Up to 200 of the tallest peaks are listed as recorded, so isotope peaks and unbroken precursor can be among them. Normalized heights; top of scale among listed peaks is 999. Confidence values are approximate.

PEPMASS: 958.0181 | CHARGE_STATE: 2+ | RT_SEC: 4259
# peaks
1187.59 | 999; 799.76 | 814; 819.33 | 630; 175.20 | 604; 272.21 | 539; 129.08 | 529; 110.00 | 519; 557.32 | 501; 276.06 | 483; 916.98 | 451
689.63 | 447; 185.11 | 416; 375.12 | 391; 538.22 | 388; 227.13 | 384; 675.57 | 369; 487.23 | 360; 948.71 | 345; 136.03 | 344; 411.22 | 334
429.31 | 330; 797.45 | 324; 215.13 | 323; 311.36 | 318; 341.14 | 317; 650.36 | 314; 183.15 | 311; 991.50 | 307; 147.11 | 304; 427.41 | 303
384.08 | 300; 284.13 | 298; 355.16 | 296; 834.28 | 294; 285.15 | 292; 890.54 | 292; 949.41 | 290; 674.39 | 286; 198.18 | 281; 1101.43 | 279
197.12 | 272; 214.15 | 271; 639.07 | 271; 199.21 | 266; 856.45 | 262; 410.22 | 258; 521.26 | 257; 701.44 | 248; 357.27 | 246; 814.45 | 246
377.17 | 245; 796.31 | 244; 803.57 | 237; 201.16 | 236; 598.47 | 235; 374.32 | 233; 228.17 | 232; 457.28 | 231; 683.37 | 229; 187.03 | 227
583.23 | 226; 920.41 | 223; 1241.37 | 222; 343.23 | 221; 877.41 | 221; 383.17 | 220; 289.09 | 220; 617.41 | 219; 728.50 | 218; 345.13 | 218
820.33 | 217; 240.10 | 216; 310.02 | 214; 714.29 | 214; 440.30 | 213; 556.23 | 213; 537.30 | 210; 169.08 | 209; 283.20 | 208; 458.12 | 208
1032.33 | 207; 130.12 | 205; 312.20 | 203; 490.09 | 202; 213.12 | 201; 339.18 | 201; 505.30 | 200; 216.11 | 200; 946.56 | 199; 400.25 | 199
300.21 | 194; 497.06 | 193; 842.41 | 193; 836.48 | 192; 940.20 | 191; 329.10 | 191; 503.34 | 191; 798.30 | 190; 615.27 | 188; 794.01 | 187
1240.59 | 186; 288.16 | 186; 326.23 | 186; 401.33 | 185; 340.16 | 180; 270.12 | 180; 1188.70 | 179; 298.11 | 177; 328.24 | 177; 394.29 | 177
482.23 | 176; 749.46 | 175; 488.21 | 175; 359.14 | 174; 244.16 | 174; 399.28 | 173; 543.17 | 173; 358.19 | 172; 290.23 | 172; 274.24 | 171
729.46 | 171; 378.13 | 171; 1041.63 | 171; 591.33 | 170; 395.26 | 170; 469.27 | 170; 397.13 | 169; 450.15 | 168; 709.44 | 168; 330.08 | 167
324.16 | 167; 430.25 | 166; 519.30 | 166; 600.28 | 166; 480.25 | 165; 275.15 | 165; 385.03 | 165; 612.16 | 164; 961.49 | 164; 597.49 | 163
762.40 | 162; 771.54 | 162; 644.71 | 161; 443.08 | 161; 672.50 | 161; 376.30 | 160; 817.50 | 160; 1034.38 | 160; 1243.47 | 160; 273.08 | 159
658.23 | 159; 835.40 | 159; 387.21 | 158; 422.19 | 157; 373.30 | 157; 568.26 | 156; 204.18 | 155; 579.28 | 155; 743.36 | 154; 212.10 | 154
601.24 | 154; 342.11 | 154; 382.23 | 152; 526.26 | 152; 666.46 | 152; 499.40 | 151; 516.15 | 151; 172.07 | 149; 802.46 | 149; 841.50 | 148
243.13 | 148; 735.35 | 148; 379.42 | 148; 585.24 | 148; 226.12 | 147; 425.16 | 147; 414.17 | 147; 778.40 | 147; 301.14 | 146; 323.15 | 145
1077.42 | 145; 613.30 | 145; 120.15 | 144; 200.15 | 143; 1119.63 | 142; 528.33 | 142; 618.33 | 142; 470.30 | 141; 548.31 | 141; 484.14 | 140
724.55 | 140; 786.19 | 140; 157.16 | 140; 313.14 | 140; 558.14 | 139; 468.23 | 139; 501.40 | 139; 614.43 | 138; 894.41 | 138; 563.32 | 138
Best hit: VDITNGQPVNVQYLNIK
ID confidence: 0.99
Elemental formula: C85H139N23O27
Theoretical neutral mass: 1914.0211 Da
Error: +0.3 ppm
Share of listed intensity explained: 15%
Bonds covered: 13 of 16
Source protein: Tail assembly-like protein (SPN3US_0157, G5DEQ0)
Measured neutral mass: 1914.022 Da
Residues whose order the peaks leave open: V1-D2, P8-V9, N15-I16
Fragment annotation:
m/z 1187.59: y10
m/z 129.08: y1-H2O
m/z 487.23: y4
m/z 948.71: parent-H2O++
m/z 136.03: imm Y
m/z 411.22: b4-H2O
m/z 429.31: b4
m/z 215.13: b2
m/z 650.36: y5
m/z 991.50: y8
m/z 147.11: y1
m/z 197.12: b2-H2O
m/z 374.32: y3
m/z 187.03: a2
m/z 583.23: b6-NH3
m/z 877.41: y7
m/z 300.21: a3
m/z 1188.70: y10 isotope
m/z 328.24: b3
m/z 543.17: b5
m/z 600.28: b6
m/z 526.26: b5-NH3
m/z 778.40: y6

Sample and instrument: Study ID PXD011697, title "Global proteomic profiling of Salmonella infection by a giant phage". The analysed material came from Salmonella phage SPN3US. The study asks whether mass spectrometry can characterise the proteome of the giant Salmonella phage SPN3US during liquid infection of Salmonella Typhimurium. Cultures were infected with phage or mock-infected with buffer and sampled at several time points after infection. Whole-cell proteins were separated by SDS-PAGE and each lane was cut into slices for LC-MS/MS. Sample details: material: cells; medium: M9CA medium with glucose. Digestion of the proteins employed trypsin. For these measurements the instrument was Orbitrap Fusion Lumos. Fragment masses are of low resolution, good to about 0.5 m/z.